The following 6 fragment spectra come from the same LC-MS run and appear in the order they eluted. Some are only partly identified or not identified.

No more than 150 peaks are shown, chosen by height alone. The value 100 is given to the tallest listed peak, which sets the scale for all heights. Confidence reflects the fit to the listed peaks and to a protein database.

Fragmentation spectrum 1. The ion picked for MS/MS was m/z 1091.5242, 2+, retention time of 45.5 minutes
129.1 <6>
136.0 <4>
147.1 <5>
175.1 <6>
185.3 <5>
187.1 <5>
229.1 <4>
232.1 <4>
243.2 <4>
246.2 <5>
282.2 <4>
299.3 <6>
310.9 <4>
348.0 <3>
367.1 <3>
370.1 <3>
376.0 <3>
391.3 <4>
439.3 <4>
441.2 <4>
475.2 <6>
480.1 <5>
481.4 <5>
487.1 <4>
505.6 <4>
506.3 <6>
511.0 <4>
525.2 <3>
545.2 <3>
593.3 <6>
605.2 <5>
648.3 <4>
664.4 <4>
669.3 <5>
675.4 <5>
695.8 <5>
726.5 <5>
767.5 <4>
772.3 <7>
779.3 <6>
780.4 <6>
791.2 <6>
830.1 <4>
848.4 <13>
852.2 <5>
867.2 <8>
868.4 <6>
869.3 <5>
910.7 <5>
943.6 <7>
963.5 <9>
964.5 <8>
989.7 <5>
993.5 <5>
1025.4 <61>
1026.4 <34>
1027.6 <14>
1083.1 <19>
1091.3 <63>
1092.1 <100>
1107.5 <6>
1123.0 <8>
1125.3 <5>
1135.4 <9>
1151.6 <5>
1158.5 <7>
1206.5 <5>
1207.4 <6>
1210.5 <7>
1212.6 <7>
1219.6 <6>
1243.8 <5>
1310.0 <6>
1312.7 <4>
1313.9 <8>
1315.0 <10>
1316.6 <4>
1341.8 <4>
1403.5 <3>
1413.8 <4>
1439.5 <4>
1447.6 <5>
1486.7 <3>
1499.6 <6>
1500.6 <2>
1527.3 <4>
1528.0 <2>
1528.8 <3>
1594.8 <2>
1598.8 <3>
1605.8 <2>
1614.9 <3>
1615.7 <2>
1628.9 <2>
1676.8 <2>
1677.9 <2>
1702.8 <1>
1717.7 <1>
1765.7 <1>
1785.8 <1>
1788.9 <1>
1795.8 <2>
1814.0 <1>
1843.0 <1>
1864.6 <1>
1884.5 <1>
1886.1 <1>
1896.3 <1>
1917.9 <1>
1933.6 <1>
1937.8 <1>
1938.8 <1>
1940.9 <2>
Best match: LAIAHSADQQALN(+0.98)GGQMGWGR
How sure: very high, 98%
Chemical formula: C92H144N30O30S
Backbone bonds with an ion: 9 of 20
Ion assignments:
175.1 → y_1
232.1 → y_2
475.2 → y_4
848.4 → y_8
963.5 → y_9
1676.8 → y_16
506.3 → b_5
593.3 → b_6
664.4 → b_7
779.3 → b_8
1219.6 → b_12
1795.8 → y_17-H2O
1316.6 → b_13-H2O
1677.9 → y_16 M+1

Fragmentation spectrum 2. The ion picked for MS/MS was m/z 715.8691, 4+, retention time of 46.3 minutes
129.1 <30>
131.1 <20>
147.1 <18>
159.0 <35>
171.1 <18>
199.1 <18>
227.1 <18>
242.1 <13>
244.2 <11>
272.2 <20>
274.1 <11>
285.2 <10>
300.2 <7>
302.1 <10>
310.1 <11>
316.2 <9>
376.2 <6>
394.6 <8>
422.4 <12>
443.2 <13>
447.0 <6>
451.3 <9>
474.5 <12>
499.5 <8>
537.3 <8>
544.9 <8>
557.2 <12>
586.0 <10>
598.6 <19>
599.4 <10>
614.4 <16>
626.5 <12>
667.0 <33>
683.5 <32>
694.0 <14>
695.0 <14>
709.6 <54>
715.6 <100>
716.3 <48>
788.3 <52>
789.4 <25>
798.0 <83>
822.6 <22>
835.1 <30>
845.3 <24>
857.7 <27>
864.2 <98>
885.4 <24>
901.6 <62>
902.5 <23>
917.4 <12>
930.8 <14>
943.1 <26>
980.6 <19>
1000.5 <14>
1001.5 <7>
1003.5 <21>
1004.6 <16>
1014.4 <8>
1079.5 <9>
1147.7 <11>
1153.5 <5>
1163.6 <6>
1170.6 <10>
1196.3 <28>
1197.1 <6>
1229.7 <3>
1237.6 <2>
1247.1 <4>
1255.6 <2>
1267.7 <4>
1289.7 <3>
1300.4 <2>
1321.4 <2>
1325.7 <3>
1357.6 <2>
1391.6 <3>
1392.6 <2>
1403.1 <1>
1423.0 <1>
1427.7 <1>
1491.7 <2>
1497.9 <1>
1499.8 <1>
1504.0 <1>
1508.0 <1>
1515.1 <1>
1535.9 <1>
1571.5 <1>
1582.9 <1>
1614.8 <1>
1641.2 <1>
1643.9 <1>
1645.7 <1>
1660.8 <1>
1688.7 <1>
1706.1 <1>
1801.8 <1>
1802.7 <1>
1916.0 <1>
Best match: SALPTPHEIRN(+0.98)HLDDYVIGQEQAKK
How sure: moderate, 80%
Alternatives: SALPTPHEIR(+0.98)NHLDDYVIGQEQAKK, very low, 5%
Positional isomers that this scan does not fully resolve.
Ion assignments (best match):
147.1 → y_1
302.1 → y_5^2
788.3 → y_7
901.6 → y_8
451.3 → y_8^2
1000.5 → y_9
1163.6 → y_10
822.6 → y_14^2
1014.4 → y_17^2
1079.5 → y_18^2
1147.7 → y_19^2
1196.3 → y_20^2
798.0 → y_20^3
1247.1 → y_21^2
864.2 → y_22^3
159.0 → b_2
272.2 → b_3
1582.9 → b_14
930.8 → b_16^2
980.6 → b_17^2
129.1 → y_1-H2O
1237.6 → y_21-H2O^2
131.1 → a_2
244.2 → a_3
789.4 → y_7 M+1
902.5 → y_8 M+1
1001.5 → y_9 M+1

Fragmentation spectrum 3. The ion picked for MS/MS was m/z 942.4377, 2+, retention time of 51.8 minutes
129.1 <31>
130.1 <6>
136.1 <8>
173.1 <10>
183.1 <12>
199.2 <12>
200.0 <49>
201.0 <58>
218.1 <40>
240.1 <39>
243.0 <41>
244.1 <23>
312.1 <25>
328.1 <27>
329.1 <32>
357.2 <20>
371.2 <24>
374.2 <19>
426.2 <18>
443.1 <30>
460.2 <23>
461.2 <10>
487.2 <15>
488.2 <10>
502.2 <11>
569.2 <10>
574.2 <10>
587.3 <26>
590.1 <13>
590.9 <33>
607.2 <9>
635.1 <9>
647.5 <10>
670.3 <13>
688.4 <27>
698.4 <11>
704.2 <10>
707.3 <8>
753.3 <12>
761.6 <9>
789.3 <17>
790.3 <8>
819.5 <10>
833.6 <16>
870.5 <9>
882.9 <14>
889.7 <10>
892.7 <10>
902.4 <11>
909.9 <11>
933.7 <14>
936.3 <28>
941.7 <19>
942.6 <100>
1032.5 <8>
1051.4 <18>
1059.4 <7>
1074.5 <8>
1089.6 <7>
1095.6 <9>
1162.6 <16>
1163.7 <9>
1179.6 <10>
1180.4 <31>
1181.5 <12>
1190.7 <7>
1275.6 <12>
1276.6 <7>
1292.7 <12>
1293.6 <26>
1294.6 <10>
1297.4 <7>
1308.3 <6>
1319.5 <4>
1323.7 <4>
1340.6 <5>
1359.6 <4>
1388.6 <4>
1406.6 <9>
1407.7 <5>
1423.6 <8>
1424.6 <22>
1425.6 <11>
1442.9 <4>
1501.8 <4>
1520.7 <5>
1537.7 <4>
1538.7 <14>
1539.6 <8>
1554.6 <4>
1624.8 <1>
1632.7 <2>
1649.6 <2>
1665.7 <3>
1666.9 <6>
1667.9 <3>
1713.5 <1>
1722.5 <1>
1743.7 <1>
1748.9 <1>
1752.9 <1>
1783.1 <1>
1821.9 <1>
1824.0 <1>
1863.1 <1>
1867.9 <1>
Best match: VTEKETTFN(+0.98)ELMNQQA
How sure: very high, 98%
Chemical formula: C79H126N20O31S
Backbone bonds with an ion: 12 of 15
Ion assignments:
218.1 → y_2
460.2 → y_4
704.2 → y_6
1095.6 → y_9
1554.6 → y_13
201.0 → b_2
587.3 → b_5
688.4 → b_6
789.3 → b_7
936.3 → b_8
1051.4 → b_9
1180.4 → b_10
590.9 → b_10^2
1293.6 → b_11
647.5 → b_11^2
1424.6 → b_12
1538.7 → b_13
1666.9 → b_14
200.0 → y_2-H2O
328.1 → y_3-H2O
329.1 → y_3-NH3
443.1 → y_4-NH3
574.2 → y_5-NH3
1179.6 → y_10-NH3
1537.7 → y_13-NH3
1665.7 → y_14-H2O
183.1 → b_2-H2O
312.1 → b_3-H2O
569.2 → b_5-H2O
670.3 → b_6-H2O
1162.6 → b_10-H2O
1275.6 → b_11-H2O
1406.6 → b_12-H2O
1520.7 → b_13-H2O
1649.6 → b_14-NH3
173.1 → a_2
933.7 → precursor-H2O^2
790.3 → b_7 M+1
1163.7 → b_10-H2O M+1
1181.5 → b_10 M+1
1294.6 → b_11 M+1
1425.6 → b_12 M+1
1539.6 → b_13 M+1
1667.9 → b_14 M+1

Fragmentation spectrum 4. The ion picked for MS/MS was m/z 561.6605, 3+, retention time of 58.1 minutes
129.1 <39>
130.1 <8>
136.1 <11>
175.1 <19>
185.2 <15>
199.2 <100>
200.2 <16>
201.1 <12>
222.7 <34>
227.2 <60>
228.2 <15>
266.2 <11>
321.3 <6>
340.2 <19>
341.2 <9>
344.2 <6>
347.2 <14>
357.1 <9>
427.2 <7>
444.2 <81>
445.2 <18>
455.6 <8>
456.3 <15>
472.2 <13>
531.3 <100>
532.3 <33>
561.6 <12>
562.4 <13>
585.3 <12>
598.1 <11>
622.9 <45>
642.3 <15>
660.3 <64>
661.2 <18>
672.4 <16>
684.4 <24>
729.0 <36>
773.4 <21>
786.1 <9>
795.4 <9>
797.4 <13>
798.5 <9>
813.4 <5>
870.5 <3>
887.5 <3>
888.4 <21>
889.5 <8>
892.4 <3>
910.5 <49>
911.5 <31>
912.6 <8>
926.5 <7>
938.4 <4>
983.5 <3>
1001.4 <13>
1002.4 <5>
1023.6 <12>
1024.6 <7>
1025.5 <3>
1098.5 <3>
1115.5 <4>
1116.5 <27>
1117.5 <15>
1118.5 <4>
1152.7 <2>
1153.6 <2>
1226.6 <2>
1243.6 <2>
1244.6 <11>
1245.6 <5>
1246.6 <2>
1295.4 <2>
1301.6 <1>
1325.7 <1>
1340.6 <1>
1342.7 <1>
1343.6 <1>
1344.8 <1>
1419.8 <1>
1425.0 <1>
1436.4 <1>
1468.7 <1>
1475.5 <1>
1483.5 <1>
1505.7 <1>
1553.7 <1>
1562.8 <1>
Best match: LLLVKDIDIQ(+0.98)SPTAR
How sure: moderate, 80%
Alternatives: LLIVKDIDIQ(+0.98)SPTAR, very low, 20%
I/L variants: identical fragment masses.
Ion assignments (best match):
175.1 → y_1
347.2 → y_3
444.2 → y_4
222.7 → y_4^2
531.3 → y_5
266.2 → y_5^2
660.3 → y_6
773.4 → y_7
888.4 → y_8
1001.4 → y_9
1116.5 → y_10
1244.6 → y_11
622.9 → y_11^2
672.4 → y_12^2
729.0 → y_13^2
227.2 → b_2
340.2 → b_3
795.4 → b_7
910.5 → b_8
455.6 → b_8^2
1023.6 → b_9
1152.7 → b_10
427.2 → y_4-NH3
642.3 → y_6-H2O
870.5 → y_8-H2O
983.5 → y_9-H2O
1098.5 → y_10-H2O
892.4 → b_8-H2O
199.2 → a_2
445.2 → y_4 M+1
532.3 → y_5 M+1
661.2 → y_6 M+1
889.5 → y_8 M+1
911.5 → b_8 M+1
1002.4 → y_9 M+1
1024.6 → b_9 M+1
1117.5 → y_10 M+1
1153.6 → b_10 M+1
1245.6 → y_11 M+1

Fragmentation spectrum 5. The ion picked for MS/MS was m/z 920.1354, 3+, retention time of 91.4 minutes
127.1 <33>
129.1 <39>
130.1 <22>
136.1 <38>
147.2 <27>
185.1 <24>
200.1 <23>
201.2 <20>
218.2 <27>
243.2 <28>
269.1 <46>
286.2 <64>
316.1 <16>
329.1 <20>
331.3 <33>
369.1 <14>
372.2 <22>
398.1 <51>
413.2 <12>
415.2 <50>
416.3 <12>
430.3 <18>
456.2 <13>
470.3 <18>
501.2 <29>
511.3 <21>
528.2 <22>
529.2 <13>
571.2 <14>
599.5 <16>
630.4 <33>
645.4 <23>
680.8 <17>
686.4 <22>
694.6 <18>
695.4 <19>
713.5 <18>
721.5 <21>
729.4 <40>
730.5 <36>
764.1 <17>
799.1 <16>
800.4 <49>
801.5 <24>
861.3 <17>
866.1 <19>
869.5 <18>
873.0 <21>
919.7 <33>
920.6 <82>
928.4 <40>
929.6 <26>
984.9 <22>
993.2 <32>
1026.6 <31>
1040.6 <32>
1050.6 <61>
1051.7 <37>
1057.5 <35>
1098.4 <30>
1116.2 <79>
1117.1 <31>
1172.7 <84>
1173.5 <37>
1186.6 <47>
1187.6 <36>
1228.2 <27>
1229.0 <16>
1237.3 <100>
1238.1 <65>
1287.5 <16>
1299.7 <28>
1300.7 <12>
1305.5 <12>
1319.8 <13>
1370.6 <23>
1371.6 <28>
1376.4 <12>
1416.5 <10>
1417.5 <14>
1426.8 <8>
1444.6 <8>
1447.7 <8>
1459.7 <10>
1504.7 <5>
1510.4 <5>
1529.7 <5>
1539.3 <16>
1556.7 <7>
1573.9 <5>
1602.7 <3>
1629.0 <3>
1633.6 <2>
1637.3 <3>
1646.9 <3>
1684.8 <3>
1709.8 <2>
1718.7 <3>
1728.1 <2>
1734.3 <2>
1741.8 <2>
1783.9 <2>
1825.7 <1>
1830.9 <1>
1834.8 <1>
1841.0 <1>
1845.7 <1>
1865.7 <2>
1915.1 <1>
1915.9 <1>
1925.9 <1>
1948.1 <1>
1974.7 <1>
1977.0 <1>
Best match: NK(+43.01)ELMDNMRNVALEEQAVEAVLAK
How sure: high, 90%
Chemical formula: C115H196N34O40S2
Backbone bonds with an ion: 17 of 23
Ion assignments:
147.2 → y_1
218.2 → y_2
331.3 → y_3
430.3 → y_4
630.4 → y_6
316.1 → y_6^2
729.4 → y_7
800.4 → y_8
928.4 → y_9
1057.5 → y_10
1186.6 → y_11
1299.7 → y_12
993.2 → y_18^2
1050.6 → y_19^2
1116.2 → y_20^2
1172.7 → y_21^2
1237.3 → y_22^2
286.2 → b_2
415.2 → b_3
528.2 → b_4
645.4 → b_10^2
1459.7 → b_12
1830.9 → b_15
129.1 → y_1-H2O
200.1 → y_2-H2O
413.2 → y_4-NH3
1040.6 → y_10-NH3
1228.2 → y_22-H2O^2
269.1 → b_2-NH3
398.1 → b_3-NH3
511.3 → b_4-NH3
1371.6 → b_11-NH3
721.5 → b_12-H2O^2
1684.8 → b_14-NH3
501.2 → y_5 or b_8-H2O^2
1370.6 → y_13 or b_11-H2O
416.3 → b_3 M+1
801.5 → y_8 M+1
929.6 → y_9 M+1
1187.6 → y_11 M+1
1300.7 → y_12 M+1

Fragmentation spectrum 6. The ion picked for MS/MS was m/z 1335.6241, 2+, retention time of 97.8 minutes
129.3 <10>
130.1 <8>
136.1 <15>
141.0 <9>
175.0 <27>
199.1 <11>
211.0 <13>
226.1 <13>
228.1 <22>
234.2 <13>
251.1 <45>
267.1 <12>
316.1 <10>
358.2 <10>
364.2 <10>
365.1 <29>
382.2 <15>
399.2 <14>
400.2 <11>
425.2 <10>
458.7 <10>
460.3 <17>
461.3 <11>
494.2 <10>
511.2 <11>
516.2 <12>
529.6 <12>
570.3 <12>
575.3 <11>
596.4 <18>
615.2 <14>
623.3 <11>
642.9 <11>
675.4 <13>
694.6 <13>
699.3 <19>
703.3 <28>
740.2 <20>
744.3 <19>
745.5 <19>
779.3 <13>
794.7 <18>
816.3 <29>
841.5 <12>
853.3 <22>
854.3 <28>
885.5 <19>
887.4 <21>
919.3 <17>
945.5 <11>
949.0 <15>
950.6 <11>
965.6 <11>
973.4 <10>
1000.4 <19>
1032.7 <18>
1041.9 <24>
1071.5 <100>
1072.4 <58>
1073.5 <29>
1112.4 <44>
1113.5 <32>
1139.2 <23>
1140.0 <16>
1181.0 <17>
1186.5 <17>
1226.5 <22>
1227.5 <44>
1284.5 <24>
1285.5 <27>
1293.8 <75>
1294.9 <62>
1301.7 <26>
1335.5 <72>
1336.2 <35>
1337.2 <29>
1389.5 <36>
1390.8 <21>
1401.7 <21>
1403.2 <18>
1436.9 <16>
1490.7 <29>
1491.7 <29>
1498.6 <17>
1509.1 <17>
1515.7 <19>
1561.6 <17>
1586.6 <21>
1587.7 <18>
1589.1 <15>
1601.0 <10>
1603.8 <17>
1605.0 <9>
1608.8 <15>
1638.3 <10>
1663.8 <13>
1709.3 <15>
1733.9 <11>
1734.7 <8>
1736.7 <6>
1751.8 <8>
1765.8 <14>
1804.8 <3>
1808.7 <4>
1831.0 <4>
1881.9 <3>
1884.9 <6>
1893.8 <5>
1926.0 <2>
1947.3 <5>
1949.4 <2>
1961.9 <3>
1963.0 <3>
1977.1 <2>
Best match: FFSYGDAMFITYNPQAINERVGE isolated at M+1
How sure: high, 95%
Chemical formula: C122H173N29O37S
Backbone bonds with an ion: 12 of 22
Ion assignments:
460.3 → y_4
703.3 → y_6
816.3 → y_7
887.4 → y_8
1112.4 → y_10
1226.5 → y_11
1389.5 → y_12
1490.7 → y_13
1603.8 → y_14
1881.9 → y_16
382.2 → b_3
919.3 → b_8
267.1 → a_2
136.1 → imm(Y)
1113.5 → y_10 M+1
1491.7 → y_13 M+1
1605.0 → y_14 M+1

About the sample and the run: Protease for the digest: trypsin. Fragment spectra were generated by HCD and measured on Orbitrap Fusion. The fragment scans are low resolution (about ±0.5 m/z).